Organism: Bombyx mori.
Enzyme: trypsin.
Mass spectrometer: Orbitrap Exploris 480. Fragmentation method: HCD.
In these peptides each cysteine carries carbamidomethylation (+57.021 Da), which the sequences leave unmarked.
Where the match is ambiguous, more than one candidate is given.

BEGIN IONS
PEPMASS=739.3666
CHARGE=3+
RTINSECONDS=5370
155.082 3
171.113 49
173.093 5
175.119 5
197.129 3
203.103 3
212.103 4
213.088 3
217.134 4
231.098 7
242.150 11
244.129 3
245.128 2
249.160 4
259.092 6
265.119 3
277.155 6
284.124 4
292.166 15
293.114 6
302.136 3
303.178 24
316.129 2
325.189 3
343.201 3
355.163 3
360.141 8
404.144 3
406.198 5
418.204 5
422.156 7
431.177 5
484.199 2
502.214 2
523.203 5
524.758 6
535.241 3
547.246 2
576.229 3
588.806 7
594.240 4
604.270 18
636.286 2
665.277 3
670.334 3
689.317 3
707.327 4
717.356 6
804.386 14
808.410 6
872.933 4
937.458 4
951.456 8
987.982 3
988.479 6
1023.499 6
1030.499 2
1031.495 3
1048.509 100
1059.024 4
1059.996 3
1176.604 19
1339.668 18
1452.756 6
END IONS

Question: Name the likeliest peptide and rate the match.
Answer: VAATEEYLYKPFSIGEN(deam)GAR [high, 99%]

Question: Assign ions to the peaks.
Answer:
* 155.082 = AT-H2O internal
* 171.113 = b2
* 173.093 = AT internal
* 175.119 = y1
* 203.103 = TE-CO internal
* 213.088 = TE-H2O internal
* 217.134 = PF-CO internal
* 231.098 = TE internal
* 242.150 = b3
* 244.129 = AAT internal
* 245.128 = PF internal
* 249.160 = YL-CO internal
* 259.092 = EE internal
* 265.119 = y5-H2O(2+)
* 277.155 = YL internal
* 284.124 = ATE-H2O internal
* 292.166 = YK internal
* 293.114 = EY internal
* 302.136 = ATE internal
* 303.178 = y3
* 325.189 = b4-H2O
* 343.201 = b4
* 360.141 = TEE internal
* 404.144 = EEY-H2O internal
* 406.198 = EYL internal
* 418.204 = y4
* 422.156 = EEY internal
* 431.177 = ATEE internal
* 523.203 = TEEY internal
* 524.758 = y10(2+)
* 535.241 = EEYL internal
* 547.246 = y5
* 588.806 = y11(2+)
* 604.270 = y6
* 670.334 = y12(2+)
* 717.356 = y7
* 804.386 = y8
* 808.410 = y14(2+)
* 872.933 = y15(2+)
* 937.458 = y16(2+)
* 951.456 = y9
* 987.982 = y17(2+)
* 988.479 = y17(2+) isotope
* 1023.499 = y18(2+)
* 1030.499 = y10-H2O
* 1048.509 = y10
* 1059.024 = y19(2+)
* 1176.604 = y11
* 1339.668 = y12
* 1452.756 = y13

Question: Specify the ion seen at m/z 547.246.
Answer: Ion: y5. m/z: 547.246. Corresponds to the last 5 residues (ENGAR), charge 1+.